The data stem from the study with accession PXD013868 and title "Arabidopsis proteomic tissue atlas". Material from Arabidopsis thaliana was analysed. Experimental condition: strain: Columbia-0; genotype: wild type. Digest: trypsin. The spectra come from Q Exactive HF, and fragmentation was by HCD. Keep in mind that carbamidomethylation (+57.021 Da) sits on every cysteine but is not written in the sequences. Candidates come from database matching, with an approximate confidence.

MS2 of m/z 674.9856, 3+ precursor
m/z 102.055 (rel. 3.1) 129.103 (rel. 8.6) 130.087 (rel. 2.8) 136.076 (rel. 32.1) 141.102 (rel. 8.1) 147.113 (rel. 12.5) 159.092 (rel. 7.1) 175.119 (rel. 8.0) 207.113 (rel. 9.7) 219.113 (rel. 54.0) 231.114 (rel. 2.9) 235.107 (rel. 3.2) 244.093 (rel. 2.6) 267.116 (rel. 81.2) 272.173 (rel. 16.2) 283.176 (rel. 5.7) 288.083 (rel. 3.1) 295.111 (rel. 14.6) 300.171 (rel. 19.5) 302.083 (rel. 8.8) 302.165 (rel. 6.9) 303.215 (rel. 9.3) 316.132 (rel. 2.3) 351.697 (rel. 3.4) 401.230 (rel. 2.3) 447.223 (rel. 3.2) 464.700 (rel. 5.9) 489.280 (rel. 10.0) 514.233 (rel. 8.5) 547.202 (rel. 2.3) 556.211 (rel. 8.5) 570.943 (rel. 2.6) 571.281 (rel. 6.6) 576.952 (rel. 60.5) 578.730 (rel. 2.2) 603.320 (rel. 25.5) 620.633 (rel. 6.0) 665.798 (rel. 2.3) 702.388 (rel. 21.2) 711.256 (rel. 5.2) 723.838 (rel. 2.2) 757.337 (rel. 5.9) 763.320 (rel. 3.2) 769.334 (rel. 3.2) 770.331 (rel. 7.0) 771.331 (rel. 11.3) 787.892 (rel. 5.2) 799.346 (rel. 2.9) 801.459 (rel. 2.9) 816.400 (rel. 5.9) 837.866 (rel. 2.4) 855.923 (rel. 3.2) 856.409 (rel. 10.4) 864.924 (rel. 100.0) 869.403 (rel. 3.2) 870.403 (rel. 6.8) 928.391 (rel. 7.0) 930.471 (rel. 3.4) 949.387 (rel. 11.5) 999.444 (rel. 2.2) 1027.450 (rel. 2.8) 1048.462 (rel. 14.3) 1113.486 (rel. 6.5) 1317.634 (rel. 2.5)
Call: YMPGKEEEEEVVNGEKR
Estimated probability: 99%
Alternatives: none close
Mods: none; Chemical formula: C85H135N23O32S; Precursor error: -0.7 ppm; Cleavages seen: 12 of 16; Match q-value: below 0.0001; From protein: Adenine nucleotide transporter BT1, chloroplastic/mitochondrial (BT1, Q9SUV1); Residues: 76-92; Residues whose order the peaks leave open: G14-E15
Peaks accounted for: imm E 102.055 | imm Y 136.076 | y1 175.119 | a2 267.116 | int PGK 283.176 | b2 295.111 | y5 2+ 302.165 | y2 303.215 | y6 2+ 351.697 | y7 2+ 401.230 | y4 489.280 | y15 3+ 576.952 | y5 603.320 | y16 3+ 620.633 | y6 702.388 | y12 2+ 723.838 | y13 2+ 787.892 | y7 801.459 | y14 2+ 816.400 | y15-H2O 2+ 855.923 | y15-NH3 2+ 856.409 | y15 2+ 864.924 | y11 1317.634